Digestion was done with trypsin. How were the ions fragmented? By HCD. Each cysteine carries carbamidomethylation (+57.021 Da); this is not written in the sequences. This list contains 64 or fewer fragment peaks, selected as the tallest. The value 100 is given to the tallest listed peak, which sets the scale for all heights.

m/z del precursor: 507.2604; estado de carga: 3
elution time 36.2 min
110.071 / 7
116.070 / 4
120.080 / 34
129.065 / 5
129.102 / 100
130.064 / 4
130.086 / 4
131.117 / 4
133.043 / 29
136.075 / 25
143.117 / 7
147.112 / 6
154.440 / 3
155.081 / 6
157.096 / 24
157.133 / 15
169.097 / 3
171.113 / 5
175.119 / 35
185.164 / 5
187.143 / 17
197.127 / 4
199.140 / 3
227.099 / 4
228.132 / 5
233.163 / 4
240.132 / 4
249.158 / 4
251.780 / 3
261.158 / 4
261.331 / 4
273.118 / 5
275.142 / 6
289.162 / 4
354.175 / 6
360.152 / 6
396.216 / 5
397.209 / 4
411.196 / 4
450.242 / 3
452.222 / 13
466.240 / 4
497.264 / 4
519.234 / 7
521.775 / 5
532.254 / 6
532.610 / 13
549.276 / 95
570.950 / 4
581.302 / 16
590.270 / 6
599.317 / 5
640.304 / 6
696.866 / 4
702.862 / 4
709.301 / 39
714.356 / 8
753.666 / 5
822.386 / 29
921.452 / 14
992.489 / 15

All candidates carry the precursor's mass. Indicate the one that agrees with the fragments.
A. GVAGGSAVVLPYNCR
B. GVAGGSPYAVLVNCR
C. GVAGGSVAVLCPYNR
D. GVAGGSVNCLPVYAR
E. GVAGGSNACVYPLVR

C
Totals of matched b and y ions: 7 for A, 3 for B, 12 for C, 4 for D and 3 for E.

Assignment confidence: 99%
Explained peaks: 129.102 -> a2, 549.276 -> y4, 709.301 -> y5, 175.119 -> y1, 133.043 -> imm(C(cam)), 822.386 -> y6, 136.075 -> imm(Y), 157.096 -> b2, 581.302 -> b8-H2O, 992.489 -> y8, 921.452 -> y7, 452.222 -> y3, 143.117 -> int VA-CO, 275.142 -> y4^2+, 532.254 -> y4-NH3, 228.132 -> b3, 273.118 -> int AGGS, 171.113 -> int VA, 599.317 -> b8, 129.065 -> int AG, 289.162 -> y2, 411.196 -> b6-H2O